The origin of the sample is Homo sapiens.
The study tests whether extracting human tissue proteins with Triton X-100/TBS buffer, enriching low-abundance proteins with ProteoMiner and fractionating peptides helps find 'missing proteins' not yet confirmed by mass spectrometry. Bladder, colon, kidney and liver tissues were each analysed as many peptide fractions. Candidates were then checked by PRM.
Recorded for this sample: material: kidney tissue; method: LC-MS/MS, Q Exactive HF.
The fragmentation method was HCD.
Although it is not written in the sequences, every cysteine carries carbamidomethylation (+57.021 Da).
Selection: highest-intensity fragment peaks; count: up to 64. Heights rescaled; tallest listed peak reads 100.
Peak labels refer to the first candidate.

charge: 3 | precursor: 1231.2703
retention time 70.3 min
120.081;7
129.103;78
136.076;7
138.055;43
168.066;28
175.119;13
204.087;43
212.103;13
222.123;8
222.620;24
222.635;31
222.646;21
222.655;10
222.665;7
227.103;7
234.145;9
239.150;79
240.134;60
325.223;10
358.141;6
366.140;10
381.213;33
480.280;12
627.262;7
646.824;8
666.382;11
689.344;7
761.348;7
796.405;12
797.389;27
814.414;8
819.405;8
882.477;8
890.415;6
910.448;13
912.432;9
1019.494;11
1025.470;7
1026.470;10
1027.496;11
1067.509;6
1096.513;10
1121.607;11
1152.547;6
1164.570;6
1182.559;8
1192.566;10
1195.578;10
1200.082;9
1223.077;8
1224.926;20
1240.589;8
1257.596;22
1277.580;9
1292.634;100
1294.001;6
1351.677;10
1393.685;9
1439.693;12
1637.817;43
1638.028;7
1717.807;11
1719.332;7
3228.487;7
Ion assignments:
234.145  y2
381.213  y3
480.280  y4
666.382  y6
910.448  y8
1025.470  y9
1096.513  y10
1195.578  y11
1292.634  y12
646.824  y12^2+
1393.685  y13
1637.817  y15
819.405  y15^2+
1717.807  y33^2+
814.414  b7
1027.496  b20^2+
1200.082  b23^2+
129.103  y1-18
239.150  b2-18
240.134  b2-17
796.405  b7-18
797.389  b7-17
1121.607  b10-17
1067.509  b21-17^2+
1224.926  prec-18^3+
227.103  internal PE
325.223  internal PVK
358.141  internal PEM
627.262  internal PVADED
120.081  imm(F)
1026.470  y9 M+1
Leading candidate: QKPEMSLPVKPGQGDSEASSPFTPVADEDSVVFSK isolated at M+1 (90%)
PTMs: none
Formula: C161H252N40O57S
Theoretical neutral mass: 3689.7771 Da
From protein: Rab GTPase-activating protein 1 (RABGAP1, Q9Y3P9)
Precursor neutral mass: 3690.789 Da (M+1 peak)
Order not shown by the fragments: Q1-K2, P3-L7, P8-S20, P21-F22, E28-D29, S30-V31, S34-K35